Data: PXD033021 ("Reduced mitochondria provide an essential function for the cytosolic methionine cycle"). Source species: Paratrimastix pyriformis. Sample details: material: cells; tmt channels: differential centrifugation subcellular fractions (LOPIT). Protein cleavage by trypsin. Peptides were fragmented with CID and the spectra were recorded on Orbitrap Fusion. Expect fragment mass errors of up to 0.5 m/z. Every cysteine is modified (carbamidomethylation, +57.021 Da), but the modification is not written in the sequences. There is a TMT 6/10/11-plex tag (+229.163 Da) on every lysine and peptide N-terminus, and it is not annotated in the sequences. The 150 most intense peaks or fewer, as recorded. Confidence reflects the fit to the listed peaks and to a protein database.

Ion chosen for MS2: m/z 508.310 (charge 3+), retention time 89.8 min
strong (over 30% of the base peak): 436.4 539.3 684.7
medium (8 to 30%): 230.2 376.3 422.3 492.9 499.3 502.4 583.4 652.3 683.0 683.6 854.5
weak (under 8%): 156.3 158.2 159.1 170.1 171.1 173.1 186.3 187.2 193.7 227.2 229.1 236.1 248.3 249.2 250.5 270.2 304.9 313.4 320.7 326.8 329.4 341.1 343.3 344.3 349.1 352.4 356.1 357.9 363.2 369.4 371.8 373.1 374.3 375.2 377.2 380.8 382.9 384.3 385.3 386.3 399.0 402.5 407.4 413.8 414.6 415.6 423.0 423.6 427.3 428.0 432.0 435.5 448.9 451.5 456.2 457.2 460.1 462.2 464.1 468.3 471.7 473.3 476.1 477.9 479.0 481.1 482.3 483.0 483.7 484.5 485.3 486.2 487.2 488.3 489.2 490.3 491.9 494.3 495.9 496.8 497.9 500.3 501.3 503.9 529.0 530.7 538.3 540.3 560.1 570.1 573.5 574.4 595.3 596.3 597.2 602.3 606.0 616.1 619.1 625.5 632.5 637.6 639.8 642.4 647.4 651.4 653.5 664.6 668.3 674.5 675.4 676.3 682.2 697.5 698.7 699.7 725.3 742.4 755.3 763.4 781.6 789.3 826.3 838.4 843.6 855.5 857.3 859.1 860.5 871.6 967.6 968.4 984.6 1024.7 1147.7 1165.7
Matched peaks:
y_1 +K	376.3
y_2 +Y	539.3
y_2^2	270.2
y_3 +L	652.3
y_4 +E	781.6
y_5 +G	838.4
y_6 +W	1024.7
b_1 +R	386.3
b_2 +I	499.3
b_4^2 +WG	371.8
b_5 +E	871.6
b_5^2	436.4
b_6 +L	984.6
b_6^2	492.9
b_7^2 +Y	574.4
b_2-NH3	482.3
b_3-NH3	668.3
b_5-NH3	854.5
parent-H2O^3	502.4
y_1 isotope	377.2
b_2 isotope	500.3
y_2 isotope	540.3
y_3 isotope	653.5
b_5-NH3 isotope	855.5
Candidates:
  RIWGELYK, probability 99%
Mods: only the fixed ones | Molecular formula: C67[13C]8H117N15[15N]2O16 | Calculated mass: 1521.9073 Da | Share of listed intensity explained: 40% | Bonds covered: 7 of 7 | From protein: Nucleolar GTP-binding protein 2 (PAPYR_4925, A0ABQ8UL22) | Protein's organism: Paratrimastix pyriformis | Order not fixed by the main ion series: none